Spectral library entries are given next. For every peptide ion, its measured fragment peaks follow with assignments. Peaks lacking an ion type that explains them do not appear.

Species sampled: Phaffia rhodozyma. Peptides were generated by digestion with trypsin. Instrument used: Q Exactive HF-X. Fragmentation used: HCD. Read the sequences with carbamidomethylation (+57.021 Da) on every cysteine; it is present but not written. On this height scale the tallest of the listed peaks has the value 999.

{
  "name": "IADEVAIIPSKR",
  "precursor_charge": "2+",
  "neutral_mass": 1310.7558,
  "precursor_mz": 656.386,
  "peaks": [[175.119, 817, "y1"], [185.128, 222, "b2"], [487.298, 543, "y4"], [528.266, 374, "b5"], [600.383, 388, "y5"], [713.467, 352, "y6"], [784.503, 999, "y7"], [883.572, 242, "y8"], [1127.644, 204, "y10"]]
}
Certainty: 0.99

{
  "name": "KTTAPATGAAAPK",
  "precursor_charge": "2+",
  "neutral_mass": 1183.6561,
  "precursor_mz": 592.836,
  "peaks": [[129.102, 999, "y1-H2O"], [147.113, 140, "y1"], [212.139, 130, "b2-H2O"], [230.150, 134, "b2"], [244.166, 593, "y2"], [402.236, 154, "b4"], [783.435, 699, "y9"], [854.473, 143, "y10"], [941.506, 113, "b11"], [955.523, 305, "y11"], [1056.569, 301, "y12"]]
}
Certainty: 0.99

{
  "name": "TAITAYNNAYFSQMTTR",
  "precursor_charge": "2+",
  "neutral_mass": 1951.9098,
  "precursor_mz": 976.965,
  "peaks": [[120.081, 153, "F immonium"], [136.076, 289, "Y immonium"], [145.097, 352, "a2"], [173.092, 936, "b2"], [175.119, 258, "y1"], [197.129, 150, "int. IT-H2O"], [215.139, 302, "int. IT"], [268.165, 279, "b3-H2O"], [276.167, 186, "y2"], [286.176, 569, "b3"], [369.213, 355, "b4-H2O"], [377.214, 344, "y3"], [387.223, 296, "b4"], [440.250, 387, "b5-H2O"], [458.260, 282, "b5"], [508.254, 254, "y4"], [636.314, 209, "y5"], [723.346, 737, "y6"], [870.413, 961, "y7"], [1033.477, 999, "y8"], [1104.513, 631, "y9"], [1218.556, 560, "y10"], [1332.599, 965, "y11"], [1495.662, 895, "y12"], [1496.665, 958, "y12 M+1"], [1566.702, 406, "y13"], [1567.704, 523, "y13 M+1"], [1667.747, 342, "y14"], [1668.753, 384, "y14 M+1"]]
}
Certainty: 0.99

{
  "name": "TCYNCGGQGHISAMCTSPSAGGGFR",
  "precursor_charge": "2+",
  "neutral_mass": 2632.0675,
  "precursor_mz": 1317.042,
  "peaks": [[175.119, 182, "y1"], [262.085, 149, "b2"], [436.231, 102, "y4"], [493.251, 350, "y5"], [564.287, 125, "y6"], [748.373, 778, "y8"], [835.406, 345, "y9"], [936.452, 175, "y10"], [1096.481, 355, "y11"], [1107.412, 200, "a10"], [1135.402, 405, "b10"], [1220.492, 102, "a11"], [1227.521, 322, "y12"], [1248.488, 351, "b11"], [1298.559, 252, "y13"], [1299.556, 256, "y13 M+1"], [1308.533, 453, "precursor-NH3^2+"], [1335.528, 138, "b12"], [1385.593, 999, "y14"], [1406.552, 115, "b13"], [1498.674, 337, "y15"], [1499.680, 338, "y15 M+1"], [1537.601, 105, "b14"], [1538.602, 121, "b14 M+1"], [1635.740, 168, "y16"], [1692.757, 253, "y17"], [1693.758, 307, "y17 M+1"], [1934.859, 85, "y20"]]
}
Certainty: 0.99